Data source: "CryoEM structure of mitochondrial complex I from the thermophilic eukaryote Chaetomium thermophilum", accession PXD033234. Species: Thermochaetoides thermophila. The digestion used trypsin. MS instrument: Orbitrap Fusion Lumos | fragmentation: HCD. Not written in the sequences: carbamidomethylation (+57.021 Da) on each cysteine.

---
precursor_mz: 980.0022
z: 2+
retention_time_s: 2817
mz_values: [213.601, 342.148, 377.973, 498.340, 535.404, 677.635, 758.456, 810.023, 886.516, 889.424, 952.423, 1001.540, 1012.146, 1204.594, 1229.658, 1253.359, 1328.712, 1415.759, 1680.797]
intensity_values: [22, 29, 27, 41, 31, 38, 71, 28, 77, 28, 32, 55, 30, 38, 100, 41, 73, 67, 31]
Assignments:
498.340  y(4)+
758.456  y(6)+
886.516  y(7)+
1001.540  y(8)+
1229.658  y(10)+
1328.712  y(11)+
1415.759  y(12)+
Match: VSNGWSVDLDQPYPLIR 0.90
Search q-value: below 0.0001; Organism: Chaetomium thermophilum